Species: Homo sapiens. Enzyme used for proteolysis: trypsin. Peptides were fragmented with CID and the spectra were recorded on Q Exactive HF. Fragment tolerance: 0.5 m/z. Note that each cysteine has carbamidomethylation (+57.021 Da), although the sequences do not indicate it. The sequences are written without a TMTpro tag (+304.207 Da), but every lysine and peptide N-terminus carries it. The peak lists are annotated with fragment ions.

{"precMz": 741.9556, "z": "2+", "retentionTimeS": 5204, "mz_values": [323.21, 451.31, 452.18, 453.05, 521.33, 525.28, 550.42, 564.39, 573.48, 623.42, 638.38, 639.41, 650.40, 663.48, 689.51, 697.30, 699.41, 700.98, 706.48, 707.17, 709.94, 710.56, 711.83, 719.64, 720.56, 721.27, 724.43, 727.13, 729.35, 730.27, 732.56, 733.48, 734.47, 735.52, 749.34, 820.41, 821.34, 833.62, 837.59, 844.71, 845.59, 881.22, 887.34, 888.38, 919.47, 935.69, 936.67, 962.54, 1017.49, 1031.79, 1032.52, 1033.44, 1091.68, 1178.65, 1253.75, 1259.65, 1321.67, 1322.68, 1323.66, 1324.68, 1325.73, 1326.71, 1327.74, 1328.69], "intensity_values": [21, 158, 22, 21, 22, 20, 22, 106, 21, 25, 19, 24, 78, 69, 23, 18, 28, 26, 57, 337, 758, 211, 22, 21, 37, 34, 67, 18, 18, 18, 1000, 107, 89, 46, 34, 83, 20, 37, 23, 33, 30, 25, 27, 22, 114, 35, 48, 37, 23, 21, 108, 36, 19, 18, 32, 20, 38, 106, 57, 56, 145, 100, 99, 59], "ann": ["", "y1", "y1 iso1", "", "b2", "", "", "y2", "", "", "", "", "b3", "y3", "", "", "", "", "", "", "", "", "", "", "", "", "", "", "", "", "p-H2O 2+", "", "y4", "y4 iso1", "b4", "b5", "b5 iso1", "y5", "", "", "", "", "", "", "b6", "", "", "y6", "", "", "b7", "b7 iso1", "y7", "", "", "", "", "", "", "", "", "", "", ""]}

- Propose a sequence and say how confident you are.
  {"SEEVAVLK": "99%"}